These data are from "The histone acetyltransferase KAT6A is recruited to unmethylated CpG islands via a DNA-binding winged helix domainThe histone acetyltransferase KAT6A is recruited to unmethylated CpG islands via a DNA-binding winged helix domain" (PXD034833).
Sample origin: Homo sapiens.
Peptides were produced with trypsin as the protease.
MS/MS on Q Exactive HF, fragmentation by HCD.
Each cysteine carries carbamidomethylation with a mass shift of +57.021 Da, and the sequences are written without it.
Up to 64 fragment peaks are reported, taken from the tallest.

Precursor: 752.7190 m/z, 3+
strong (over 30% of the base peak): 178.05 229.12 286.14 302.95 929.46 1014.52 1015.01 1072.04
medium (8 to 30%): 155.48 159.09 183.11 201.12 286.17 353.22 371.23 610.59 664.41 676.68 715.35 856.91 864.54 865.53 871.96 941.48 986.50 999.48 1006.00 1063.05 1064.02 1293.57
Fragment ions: y5 = 664.41, y7 +SL = 864.54, y14(2+) = 871.96, y15(2+) +D = 929.46, y17(2+) +GL = 1014.52, y17(3+) = 676.68, y18(2+) +D = 1072.04, b2 +ID = 229.12, b3 +G = 286.14, b11 = 1293.57, y17-NH3(2+) = 1006.00, a2 = 201.12
Peptide: IDGLDFCRDSNVSLKFNKK
Confidence: 90%
Mods: only the fixed ones | Molecular formula: C98H158N28O31S | Theoretical neutral mass: 2255.1369 Da | Error: -0.7 ppm | Intensity explained: 49% | Cleavages seen: 8 of 18 | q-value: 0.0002 | Neutral mass: 2255.135 Da | Stretches of unproven order: F6-N11, S13-L14, K15-K19